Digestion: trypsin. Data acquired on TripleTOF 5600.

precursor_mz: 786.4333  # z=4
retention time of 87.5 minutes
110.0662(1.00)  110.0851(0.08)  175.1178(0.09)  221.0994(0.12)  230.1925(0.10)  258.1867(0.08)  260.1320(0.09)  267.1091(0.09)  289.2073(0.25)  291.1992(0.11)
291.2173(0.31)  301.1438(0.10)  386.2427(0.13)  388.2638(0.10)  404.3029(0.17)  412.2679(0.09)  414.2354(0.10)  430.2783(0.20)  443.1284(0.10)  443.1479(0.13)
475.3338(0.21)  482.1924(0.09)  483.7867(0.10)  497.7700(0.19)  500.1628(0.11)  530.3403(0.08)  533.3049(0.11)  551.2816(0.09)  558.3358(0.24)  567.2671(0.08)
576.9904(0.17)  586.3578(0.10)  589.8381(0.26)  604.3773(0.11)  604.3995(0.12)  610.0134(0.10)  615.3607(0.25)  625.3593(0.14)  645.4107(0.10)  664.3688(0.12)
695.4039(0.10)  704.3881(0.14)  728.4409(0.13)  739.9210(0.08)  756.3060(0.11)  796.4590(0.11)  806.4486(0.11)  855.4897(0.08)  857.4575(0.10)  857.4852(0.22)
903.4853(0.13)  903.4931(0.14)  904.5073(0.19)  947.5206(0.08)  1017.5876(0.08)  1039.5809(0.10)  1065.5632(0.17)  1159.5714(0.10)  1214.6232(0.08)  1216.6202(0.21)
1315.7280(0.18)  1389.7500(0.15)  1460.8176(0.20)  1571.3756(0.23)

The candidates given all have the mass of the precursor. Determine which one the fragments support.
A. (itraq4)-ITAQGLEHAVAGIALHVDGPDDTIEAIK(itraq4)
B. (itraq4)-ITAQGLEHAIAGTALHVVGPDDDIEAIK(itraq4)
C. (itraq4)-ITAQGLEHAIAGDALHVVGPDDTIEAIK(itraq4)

Answer: B
Matches among the b and y ions: 12 for A, 21 for B and 15 for C.

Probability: 99%
Explained peaks:
267.1091 int EH
291.2173 y(1)
404.3029 y(2)
412.2679 b(3)-18
430.2783 b(3)
475.3338 y(3)
497.7700 b(8)^2+
530.3403 a(4)
558.3358 b(4)
576.9904 b(16)^3+
586.3578 y(4)-18
589.8381 b(10)^2+
604.3773 y(4)
610.0134 b(17)^3+
615.3607 b(5)
625.3593 b(11)^2+
704.3881 b(13)^2+
728.4409 b(6)
739.9210 b(14)^2+
796.4590 b(15)^2+
857.4852 b(7)
947.5206 y(7)
1039.5809 y(19)^2+
1065.5632 b(9)
1216.6202 y(10)
1389.7500 b(13)-18
1460.8176 b(14)-18